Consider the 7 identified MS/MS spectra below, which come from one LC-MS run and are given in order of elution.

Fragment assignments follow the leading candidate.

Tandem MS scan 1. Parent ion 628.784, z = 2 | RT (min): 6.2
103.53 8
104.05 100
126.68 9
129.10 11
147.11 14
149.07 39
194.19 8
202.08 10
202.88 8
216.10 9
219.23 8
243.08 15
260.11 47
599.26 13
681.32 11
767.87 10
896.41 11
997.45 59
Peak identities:
y1: 147.11
y6: 681.32
y8: 896.41
y9: 997.45
b2: 260.11
y1-H2O: 129.10
b2-NH3: 243.08
int. NS: 202.08
int. TN: 216.10
immonium M: 104.05
Putative peptide: MQTTNSSTMQK
Confidence: 0.90
Other possibilities: none found
Theoretical neutral mass: 1255.5537 Da
Intensity explained: 74%
Backbone bonds with an ion: 4 of 10
Source protein: Xanthine/uracil/thiamine/ascorbate permease family protein (CD630_21070, Q188H4)
Residues whose order the peaks leave open: M1-Q2, T4-N5, S6-Q10

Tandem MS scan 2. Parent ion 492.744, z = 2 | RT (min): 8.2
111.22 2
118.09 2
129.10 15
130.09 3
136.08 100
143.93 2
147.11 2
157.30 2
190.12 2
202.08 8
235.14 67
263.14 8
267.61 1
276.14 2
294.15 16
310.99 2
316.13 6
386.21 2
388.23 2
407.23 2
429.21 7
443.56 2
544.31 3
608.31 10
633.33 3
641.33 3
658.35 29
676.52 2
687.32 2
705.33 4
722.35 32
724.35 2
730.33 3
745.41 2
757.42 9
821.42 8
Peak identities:
y1: 147.11
y2: 294.15
y3: 407.23
y5: 608.31
y6: 722.35
y7: 821.42
b2: 263.14
y1-H2O: 129.10
y1-NH3: 130.09
y2-H2O: 276.14
y5-CH4SO: 544.31
y6-CH4SO: 658.35
y6-NH3: 705.33
y7-CH4SO: 757.42
a2: 235.14
int. NS: 202.08
int. NSN: 316.13
int. NSNI: 429.21
immonium Y: 136.08
Putative peptide: YVNSNIM(ox)K
Confidence: 0.99
Other possibilities: none found
Theoretical neutral mass: 983.4746 Da
Intensity explained: 90%
Backbone bonds with an ion: 6 of 7
Source protein: DUF116 domain-containing protein (CD630_25830, Q182S3)
Residues whose order the peaks leave open: S4-N5

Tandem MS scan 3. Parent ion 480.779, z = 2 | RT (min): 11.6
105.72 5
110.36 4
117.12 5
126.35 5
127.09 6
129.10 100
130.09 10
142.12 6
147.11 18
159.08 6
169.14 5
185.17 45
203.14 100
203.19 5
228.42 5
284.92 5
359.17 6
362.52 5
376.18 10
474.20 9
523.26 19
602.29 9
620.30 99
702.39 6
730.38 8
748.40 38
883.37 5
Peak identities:
y1: 147.11
y3: 376.18
y4: 523.26
y5: 620.30
y6: 748.40
y1-H2O: 129.10
y1-NH3: 130.09
y5-H2O: 602.29
y6-H2O: 730.38
a2: 185.17
int. PFN: 359.17
int. PFND: 474.20
Putative peptide: VIKPFNDK
Confidence: 0.99
Other possibilities: none found
Theoretical neutral mass: 959.5440 Da
Intensity explained: 68%
Backbone bonds with an ion: 5 of 7
Source protein: Membrane protein (CD630_14710, Q18BZ0)
Residues whose order the peaks leave open: V1-I2, N6-D7

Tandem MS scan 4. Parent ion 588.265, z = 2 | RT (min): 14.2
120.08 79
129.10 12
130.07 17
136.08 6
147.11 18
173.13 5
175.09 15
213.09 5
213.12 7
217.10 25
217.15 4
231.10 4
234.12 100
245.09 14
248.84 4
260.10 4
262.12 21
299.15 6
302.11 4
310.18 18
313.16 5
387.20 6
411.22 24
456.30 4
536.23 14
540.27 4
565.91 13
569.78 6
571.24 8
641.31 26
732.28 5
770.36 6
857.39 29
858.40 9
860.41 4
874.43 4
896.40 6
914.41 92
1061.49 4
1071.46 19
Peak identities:
y1: 147.11
y2: 310.18
y3: 411.22
y4: 540.27
y5: 641.31
y6: 770.36
y7: 857.39
y8: 914.41
b2: 262.12
y1-H2O: 129.10
y8-H2O: 896.40
b2-NH3: 245.09
b3-NH3: 302.11
a2: 234.12
int. ET-H2O: 213.09
int. ET: 231.10
immonium F: 120.08
immonium Y: 136.08
Putative peptide: NFGSETETYK
Confidence: 0.99
Other possibilities: none found
Theoretical neutral mass: 1174.5142 Da
Intensity explained: 72%
Backbone bonds with an ion: 8 of 9
Source protein: Ferrous iron transport protein B (feoB2, Q180B7)
Residues whose order the peaks leave open: N1-F2

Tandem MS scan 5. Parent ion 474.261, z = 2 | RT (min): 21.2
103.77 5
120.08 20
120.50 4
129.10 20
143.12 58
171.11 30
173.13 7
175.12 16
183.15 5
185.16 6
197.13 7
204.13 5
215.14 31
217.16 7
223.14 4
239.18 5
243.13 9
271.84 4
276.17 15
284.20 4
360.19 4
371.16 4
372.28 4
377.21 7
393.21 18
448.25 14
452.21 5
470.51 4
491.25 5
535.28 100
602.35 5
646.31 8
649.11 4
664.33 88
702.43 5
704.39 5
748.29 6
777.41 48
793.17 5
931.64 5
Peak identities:
y1: 175.12
y2: 276.17
y3: 377.21
y4: 448.25
y5: 535.28
y6: 664.33
y7: 777.41
b2: 171.11
b3: 284.20
y3-NH3: 360.19
y6-H2O: 646.31
a2: 143.12
int. LE-CO: 215.14
int. LE: 243.13
Putative peptide: GLLESATTR
Confidence: 0.99
Other possibilities: none found
Theoretical neutral mass: 946.5084 Da
Intensity explained: 71%
Backbone bonds with an ion: 7 of 8
Source protein: Membrane protein (CD630_12840, Q18BE5)
Residues whose order the peaks leave open: G1-L2

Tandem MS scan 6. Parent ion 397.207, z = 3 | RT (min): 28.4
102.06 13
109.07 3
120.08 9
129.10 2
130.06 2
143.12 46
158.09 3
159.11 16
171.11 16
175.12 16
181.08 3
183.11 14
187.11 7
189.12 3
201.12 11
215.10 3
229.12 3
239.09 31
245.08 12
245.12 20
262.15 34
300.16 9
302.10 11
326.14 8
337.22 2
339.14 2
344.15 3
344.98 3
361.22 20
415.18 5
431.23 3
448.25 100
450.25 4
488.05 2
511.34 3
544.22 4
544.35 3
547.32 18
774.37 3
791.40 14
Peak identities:
y1: 175.12
y2: 262.15
y3: 361.22
y4: 448.25
y5: 547.32
y7: 791.40
b2: 171.11
b3: 300.16
y1-NH3: 158.09
y2-NH3: 245.12
y4-NH3: 431.23
y7-NH3: 774.37
a2: 143.12
int. VS-CO: 159.11
int. VS: 187.11
int. EV-CO: 201.12
int. VD: 215.10
int. EV: 229.12
int. DE: 245.08
int. EVD-H2O: 326.14
int. EVD: 344.15
immonium E: 102.06
Putative peptide: GLEVDEVSVSR
Confidence: 0.99
Other possibilities: none found
Theoretical neutral mass: 1188.5986 Da
Intensity explained: 78%
Backbone bonds with an ion: 8 of 10
Source protein: Magnesium-transporting ATPase, P-type 1 (mgtA, Q180M0)
Residues whose order the peaks leave open: G1-L2, D5-E6

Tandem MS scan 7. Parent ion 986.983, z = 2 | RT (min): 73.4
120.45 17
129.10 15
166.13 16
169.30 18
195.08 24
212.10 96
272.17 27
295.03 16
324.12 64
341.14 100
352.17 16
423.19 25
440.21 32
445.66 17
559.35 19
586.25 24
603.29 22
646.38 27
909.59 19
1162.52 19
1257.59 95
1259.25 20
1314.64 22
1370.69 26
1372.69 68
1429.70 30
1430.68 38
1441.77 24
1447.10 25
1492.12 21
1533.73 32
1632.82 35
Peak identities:
y5: 559.35
y6: 646.38
y11: 1257.59
y12: 1370.69
y13: 1533.73
y14: 1632.82
b2: 212.10
b3: 341.14
b4: 440.21
b5: 603.29
y1-H2O: 129.10
b2-NH3: 195.08
b3-NH3: 324.12
b4-NH3: 423.19
b5-NH3: 586.25
b10-H2O: 1162.52
Putative peptide: NPEVYIFDDSFSALDLK
Confidence: 0.90
Other possibilities: none found
Theoretical neutral mass: 1971.9466 Da
Intensity explained: 62%
Backbone bonds with an ion: 7 of 16
Source protein: ABC-type transport system, multidrug-family ATP-binding/permease (CD630_22110, Q186A1)
Residues whose order the peaks leave open: N1-P2, F7-F11, A13-K17

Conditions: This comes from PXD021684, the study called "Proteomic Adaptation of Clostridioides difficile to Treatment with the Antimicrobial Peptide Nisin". Sample from Clostridioides difficile 630. Sample details: strain: 630Δerm; genotype: wild type; material: cells; medium: brain heart infusion; treatment: none (control, before nisin); time: 0 min; extract: membrane fraction; method: Q Exactive, top10 DDA. Proteins were subjected to digestion with trypsin. The fragmentation method was HCD.